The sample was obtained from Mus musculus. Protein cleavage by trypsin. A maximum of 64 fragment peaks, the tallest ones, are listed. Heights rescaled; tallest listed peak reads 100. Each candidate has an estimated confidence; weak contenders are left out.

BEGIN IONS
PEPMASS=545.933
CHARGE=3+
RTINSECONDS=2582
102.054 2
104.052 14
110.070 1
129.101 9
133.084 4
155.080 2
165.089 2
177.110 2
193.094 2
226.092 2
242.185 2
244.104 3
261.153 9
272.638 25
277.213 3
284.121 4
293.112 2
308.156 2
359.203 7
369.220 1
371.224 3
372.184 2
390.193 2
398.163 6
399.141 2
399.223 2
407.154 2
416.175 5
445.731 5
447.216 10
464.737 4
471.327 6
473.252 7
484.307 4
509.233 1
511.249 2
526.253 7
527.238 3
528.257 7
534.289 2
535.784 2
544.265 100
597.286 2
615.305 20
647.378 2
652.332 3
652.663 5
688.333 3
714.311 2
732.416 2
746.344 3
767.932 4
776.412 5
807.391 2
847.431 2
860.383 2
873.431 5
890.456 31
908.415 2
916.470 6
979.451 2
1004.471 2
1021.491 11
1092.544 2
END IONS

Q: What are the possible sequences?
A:
- LKEIYENMAPGENK, 0.99

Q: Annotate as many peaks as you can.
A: 102.05 -> imm E, 104.05 -> imm M, 129.10 -> y1-H2O, 155.08 -> internal PG, 177.11 -> b3-H2O^2, 242.19 -> b2, 261.15 -> y2, 272.64 -> y5^2, 284.12 -> internal PGE, 293.11 -> internal YE, 308.16 -> y6^2, 371.22 -> b3, 372.18 -> y3-H2O, 390.19 -> y3, 398.16 -> internal PGEN, 407.15 -> internal YEN, 445.73 -> b7^2, 447.22 -> y4, 484.31 -> b4, 511.25 -> b8^2, 526.25 -> y5-H2O, 527.24 -> y5-NH3, 534.29 -> internal KEIY, 544.27 -> y5, 597.29 -> y6-H2O, 615.31 -> y6, 647.38 -> b5, 688.33 -> b12^2, 746.34 -> y7, 776.41 -> b6, 860.38 -> y8, 873.43 -> b7-NH3, 890.46 -> b7, 1004.47 -> b8-NH3, 1021.49 -> b8, 1092.54 -> b9

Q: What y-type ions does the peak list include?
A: y2, y3, y4, y5, y6, y7 and y8.

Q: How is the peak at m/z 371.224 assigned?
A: At m/z 371.224: b3, corresponding to the first 3 residues (LKE), charge 1+.